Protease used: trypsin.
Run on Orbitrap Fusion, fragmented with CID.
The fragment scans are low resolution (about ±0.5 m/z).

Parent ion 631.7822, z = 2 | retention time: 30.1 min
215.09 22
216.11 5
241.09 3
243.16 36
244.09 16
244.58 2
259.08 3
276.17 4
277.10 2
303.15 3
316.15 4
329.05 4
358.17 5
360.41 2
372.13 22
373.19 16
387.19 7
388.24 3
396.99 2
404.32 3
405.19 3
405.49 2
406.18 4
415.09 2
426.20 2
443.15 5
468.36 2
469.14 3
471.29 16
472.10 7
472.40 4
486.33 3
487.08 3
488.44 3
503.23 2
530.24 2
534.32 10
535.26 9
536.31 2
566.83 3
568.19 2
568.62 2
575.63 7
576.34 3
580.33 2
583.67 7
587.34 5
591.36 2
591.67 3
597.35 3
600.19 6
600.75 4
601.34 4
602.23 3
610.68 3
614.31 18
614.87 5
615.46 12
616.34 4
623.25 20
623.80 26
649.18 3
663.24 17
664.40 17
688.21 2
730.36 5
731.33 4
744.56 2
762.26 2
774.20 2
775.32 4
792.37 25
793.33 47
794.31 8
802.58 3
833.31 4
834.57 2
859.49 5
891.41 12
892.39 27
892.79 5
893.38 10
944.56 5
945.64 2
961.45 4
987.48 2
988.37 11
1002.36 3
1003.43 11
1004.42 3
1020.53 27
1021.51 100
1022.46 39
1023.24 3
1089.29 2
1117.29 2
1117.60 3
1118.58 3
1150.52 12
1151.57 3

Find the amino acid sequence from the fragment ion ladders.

With m/z 631.7822 and charge 2+, the precursor has a neutral mass of 1261.550 Da.

The y-ion series, read from the C-terminus, with a start of 19.018 (water plus a proton):
y2 276.17: +257.15 = a mass that would fit A + W, or C(+57.02) + P, or E + K/Q, or R + T
y3 405.19: +129.02 = E
y4 534.32: +129.13 = E
y5 663.24: +128.92 = E
y6 792.37: +129.13 = E
y7 891.41: +99.04 = V
y8 1020.53: +129.12 = E
Taking the last y ion from MH+ leaves 242.03 = a mass that would fit E + L/I, or K/Q + N

Take a proton (1.007) as the start and read the b series from the N-terminus:
b2 243.16: +242.15 = a mass that would fit E + L/I, or K/Q + N
b3 372.13: +128.97 = E
b4 471.29: +99.16 = V
b? 987.48: +516.19 = an open gap
MH+ minus water minus the last b ion: 257.07 = a mass that would fit A + W, or C(+57.02) + P, or E + K/Q, or R + T

From these steps alone: <242.15>EVEEEE<257.15>.

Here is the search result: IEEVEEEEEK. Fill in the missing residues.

242.15: IE, 242.127 by calculation
257.15: EK, 257.138 by calculation
Peptide mass: 1261.556 Da (calculated).

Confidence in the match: secure
Annotated peaks: 215.09 (a2), 243.16 (b2), 276.17 (y2), 372.13 (b3), 387.19 (y3-H2O), 405.19 (y3), 471.29 (b4), 472.10 (b4 iso1), 534.32 (y4), 663.24 (y5), 775.32 (y6-NH3), 792.37 (y6), 891.41 (y7), 987.48 (b8), 1003.43 (y8-NH3), 1004.42 (y8-NH3 iso1), 1020.53 (y8)